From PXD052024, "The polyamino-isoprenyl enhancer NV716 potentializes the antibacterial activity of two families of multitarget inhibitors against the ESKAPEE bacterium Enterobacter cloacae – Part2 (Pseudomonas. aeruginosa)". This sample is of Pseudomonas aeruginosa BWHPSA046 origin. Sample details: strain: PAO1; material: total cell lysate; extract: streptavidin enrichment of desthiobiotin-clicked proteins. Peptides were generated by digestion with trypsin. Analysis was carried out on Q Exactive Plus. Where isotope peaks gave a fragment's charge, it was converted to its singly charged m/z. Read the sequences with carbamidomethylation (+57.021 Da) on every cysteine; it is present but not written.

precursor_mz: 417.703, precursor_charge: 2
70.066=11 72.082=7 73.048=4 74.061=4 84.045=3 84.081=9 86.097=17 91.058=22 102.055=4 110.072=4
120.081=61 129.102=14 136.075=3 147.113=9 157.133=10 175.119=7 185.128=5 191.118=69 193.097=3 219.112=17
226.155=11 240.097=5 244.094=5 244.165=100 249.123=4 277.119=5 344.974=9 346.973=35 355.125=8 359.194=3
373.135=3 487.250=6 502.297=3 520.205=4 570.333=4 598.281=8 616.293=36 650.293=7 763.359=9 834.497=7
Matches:
1) AFEQDPK: secure
Modifications: none; Formula: C37H55N9O13; Cleavages seen: 6 of 6; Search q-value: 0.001; Protein match: Leucine-, isoleucine-, valine-, threonine-, and alanine-binding protein (braC, P21175); Organism: Pseudomonas aeruginosa; Measured neutral mass: 833.391 Da; Order taken from the database: none
Ions assigned:
  70.066 immonium P
  84.045 immonium E-H2O
  84.081 immonium K-NH3
  102.055 immonium E
  120.081 immonium F
  129.102 y1-H2O
  147.113 y1
  191.118 a2
  219.112 b2
  226.155 y2-H2O
  244.094 int QD
  244.165 y2
  249.123 int FE-CO
  277.119 int FE
  355.125 int EQD-H2O
  359.194 y3
  373.135 int EQD
  487.250 y4
  520.205 int FEQD
  598.281 y5-H2O
  616.293 y5
  763.359 y6